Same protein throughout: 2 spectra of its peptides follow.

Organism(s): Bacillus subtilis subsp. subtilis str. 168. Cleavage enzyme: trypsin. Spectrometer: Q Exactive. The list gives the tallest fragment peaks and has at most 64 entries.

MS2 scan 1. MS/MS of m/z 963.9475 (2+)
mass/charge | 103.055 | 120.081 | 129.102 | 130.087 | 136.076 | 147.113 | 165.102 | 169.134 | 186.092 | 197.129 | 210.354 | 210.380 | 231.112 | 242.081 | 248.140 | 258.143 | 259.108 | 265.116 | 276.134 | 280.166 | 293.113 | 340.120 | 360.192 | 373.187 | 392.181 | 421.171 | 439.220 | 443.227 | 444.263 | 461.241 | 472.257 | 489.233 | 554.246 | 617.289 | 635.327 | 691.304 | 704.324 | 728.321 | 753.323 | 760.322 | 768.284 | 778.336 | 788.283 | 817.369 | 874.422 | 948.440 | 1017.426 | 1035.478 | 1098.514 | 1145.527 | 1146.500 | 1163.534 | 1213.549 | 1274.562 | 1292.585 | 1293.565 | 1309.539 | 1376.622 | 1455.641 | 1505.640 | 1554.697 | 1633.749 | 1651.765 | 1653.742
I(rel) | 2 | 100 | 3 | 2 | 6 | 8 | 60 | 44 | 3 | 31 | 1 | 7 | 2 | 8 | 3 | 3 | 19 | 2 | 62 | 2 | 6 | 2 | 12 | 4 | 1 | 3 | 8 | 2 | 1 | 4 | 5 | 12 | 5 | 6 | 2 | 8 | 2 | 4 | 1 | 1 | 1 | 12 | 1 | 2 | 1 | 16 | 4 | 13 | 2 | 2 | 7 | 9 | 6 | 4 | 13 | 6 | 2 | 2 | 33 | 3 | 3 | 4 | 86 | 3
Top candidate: FQPVYEQSGLSHDYEK
Confidence in the match: near certain
Competing matches: none found
Ion assignments:
| m/z | ion |
|---|---|
| 147.113 | y1 |
| 439.220 | y3 |
| 554.246 | y4 |
| 691.304 | y5 |
| 778.336 | y6 |
| 948.440 | y8 |
| 1035.478 | y9 |
| 1163.534 | y10 |
| 1292.585 | y11 |
| 1455.641 | y12 |
| 728.321 | y12++ |
| 1554.697 | y13 |
| 276.134 | b2 |
| 373.187 | b3 |
| 472.257 | b4 |
| 635.327 | b5 |
| 1651.765 | b14 |
| 129.102 | y1-H2O |
| 130.087 | y1-NH3 |
| 258.143 | y2-H2O |
| 760.322 | y6-H2O |
| 1145.527 | y10-H2O |
| 1146.500 | y10-NH3 |
| 1274.562 | y11-H2O |
| 259.108 | b2-NH3 |
| 874.422 | b7-H2O |
| 1633.749 | b14-H2O |
| 817.369 | b14-H2O++ |
| 248.140 | a2 |
| 444.263 | a4 |
| 169.134 | PV-CO internal |
| 197.129 | PV internal |
| 293.113 | YE internal |
| 360.192 | PVY internal |
| 392.181 | VYE internal |
| 421.171 | YEQ internal |
| 489.233 | PVYE internal |
| 617.289 | PVYEQ internal |
| 704.324 | PVYEQS internal |
| 120.081 | immonium F |
| 136.076 | immonium Y |

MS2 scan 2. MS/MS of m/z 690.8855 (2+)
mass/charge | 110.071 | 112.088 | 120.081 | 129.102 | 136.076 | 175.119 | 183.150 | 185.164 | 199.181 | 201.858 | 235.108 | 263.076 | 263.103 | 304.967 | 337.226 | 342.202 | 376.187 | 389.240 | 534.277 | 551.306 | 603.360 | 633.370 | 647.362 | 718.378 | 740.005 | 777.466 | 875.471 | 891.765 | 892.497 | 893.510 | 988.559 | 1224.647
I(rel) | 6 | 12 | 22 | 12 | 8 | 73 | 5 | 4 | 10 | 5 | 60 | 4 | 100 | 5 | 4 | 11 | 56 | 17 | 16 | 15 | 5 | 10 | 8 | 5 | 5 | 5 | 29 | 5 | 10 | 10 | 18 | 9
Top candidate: DFLIDLIGYRR
Confidence in the match: near certain
Competing matches: none found
Ion assignments:
| m/z | ion |
|---|---|
| 175.119 | y1 |
| 551.306 | y4 |
| 777.466 | y6 |
| 389.240 | y6++ |
| 892.497 | y7 |
| 633.370 | y10++ |
| 263.103 | b2 |
| 376.187 | b3 |
| 534.277 | y4-NH3 |
| 647.362 | y5-NH3 |
| 875.471 | y7-NH3 |
| 988.559 | y8-NH3 |
| 235.108 | a2 |
| 342.202 | LID internal |
| 112.088 | immonium R-NH3 |
| 120.081 | immonium F |
| 136.076 | immonium Y |

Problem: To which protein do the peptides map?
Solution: 2-oxoglutarate dehydrogenase E1 component (odhA, P23129).

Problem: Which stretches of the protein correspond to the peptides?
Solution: DFLIDLIGYRR (452-462), FQPVYEQSGLSHDYEK (806-821).

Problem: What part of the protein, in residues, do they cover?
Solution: 27 of 944 residues covered (3%).